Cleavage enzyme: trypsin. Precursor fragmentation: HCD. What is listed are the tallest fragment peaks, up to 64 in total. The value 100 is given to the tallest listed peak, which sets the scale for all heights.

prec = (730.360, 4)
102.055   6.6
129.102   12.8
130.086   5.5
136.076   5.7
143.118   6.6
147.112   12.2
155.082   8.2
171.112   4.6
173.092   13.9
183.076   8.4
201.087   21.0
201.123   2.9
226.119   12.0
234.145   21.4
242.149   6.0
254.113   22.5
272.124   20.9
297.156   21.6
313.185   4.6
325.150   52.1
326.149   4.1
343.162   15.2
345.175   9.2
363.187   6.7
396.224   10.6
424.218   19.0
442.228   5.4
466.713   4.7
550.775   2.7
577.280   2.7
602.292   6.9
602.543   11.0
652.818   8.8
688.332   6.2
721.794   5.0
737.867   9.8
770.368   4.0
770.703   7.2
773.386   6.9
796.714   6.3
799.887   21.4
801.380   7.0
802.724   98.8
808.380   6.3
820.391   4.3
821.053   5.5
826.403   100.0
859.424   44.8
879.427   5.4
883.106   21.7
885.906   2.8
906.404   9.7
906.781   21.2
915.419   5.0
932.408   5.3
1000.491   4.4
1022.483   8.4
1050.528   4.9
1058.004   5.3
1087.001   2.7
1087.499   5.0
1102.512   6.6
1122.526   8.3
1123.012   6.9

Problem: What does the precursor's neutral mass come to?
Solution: Result 2917.411 Da; calc: (m/z − 1.00728) × 4.

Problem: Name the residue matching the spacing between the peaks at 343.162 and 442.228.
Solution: The gap amounts to 99.066; the matching residue is valine (V) at residue mass 99.068.

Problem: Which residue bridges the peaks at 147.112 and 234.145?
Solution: Measured gap 87.033 versus residue mass 87.032: a match to serine (S).

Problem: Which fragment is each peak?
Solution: 147.112 -> y1 | 234.145 -> y2 | 363.187 -> y3 | 577.280 -> y5 | 932.408 -> y8 | 466.713 -> y8^2 | 1102.512 -> y10 | 799.887 -> y15^2 | 885.906 -> y17^2 | 770.368 -> y22^3 | 802.724 -> y23^3 | 826.403 -> y24^3 | 859.424 -> y25^3 | 883.106 -> y26^3 | 906.781 -> y27^3 | 201.087 -> b2 | 272.124 -> b3 | 343.162 -> b4 | 442.228 -> b5 | 129.102 -> y1-H2O | 130.086 -> y1-NH3 | 345.175 -> y3-H2O | 183.076 -> b2-H2O | 254.113 -> b3-H2O | 325.150 -> b4-H2O | 424.218 -> b5-H2O | 102.055 -> a1 | 173.092 -> a2 | 143.118 -> internal AV-CO | 171.112 -> internal AV | 242.149 -> internal AAV | 313.185 -> internal AAAV | 770.703 -> y22^3 iso1

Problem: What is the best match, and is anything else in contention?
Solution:
- EAAAVAPPERGVGN[+0.9840]GRAPDVAPEEVDESK [0.99]

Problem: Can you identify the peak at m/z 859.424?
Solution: m/z 859.424 is labelled y25^3, which refers to the last 25 residues (VAPPERGVGNGRAPDVAPEEVDESK), charge 3+.